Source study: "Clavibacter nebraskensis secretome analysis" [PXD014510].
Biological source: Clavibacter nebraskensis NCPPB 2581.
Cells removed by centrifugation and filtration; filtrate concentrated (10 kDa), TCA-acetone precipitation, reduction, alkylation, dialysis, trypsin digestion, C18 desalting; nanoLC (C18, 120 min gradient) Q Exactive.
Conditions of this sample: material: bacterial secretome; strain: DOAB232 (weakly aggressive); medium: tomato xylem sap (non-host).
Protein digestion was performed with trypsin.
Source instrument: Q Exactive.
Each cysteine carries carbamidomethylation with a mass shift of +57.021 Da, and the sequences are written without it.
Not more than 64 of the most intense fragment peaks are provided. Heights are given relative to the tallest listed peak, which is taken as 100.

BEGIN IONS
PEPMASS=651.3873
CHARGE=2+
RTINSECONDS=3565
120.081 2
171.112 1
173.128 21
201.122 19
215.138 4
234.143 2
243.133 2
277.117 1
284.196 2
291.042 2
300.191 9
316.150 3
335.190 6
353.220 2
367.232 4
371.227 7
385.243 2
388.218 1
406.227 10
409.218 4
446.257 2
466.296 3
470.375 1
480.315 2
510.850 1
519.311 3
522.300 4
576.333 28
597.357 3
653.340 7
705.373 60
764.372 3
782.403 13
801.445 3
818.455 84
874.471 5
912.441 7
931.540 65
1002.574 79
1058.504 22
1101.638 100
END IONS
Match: TVVALLEGIATSK
Confidence in the match: 99%
Modified residues: none; Molecular formula: C58H104N14O19; Calculated monoisotopic mass: 1300.7602 Da; Matched intensity: 85%; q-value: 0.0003; Neutral mass: 1300.760 Da; Order not fixed by the main ion series: T1-V2, S12-K13
Fragment ions: 171.112 = int VA; 173.128 = a2; 201.122 = b2; 215.138 = int LE-CO; 234.143 = y2; 243.133 = int LE; 284.196 = int VAL; 300.191 = b3; 335.190 = y3; 353.220 = b4-H2O; 371.227 = b4; 388.218 = y4-H2O; 406.227 = y4; 466.296 = b5-H2O; 519.311 = y5; 576.333 = y6; 705.373 = y7; 818.455 = y8; 931.540 = y9; 1002.574 = y10; 1101.638 = y11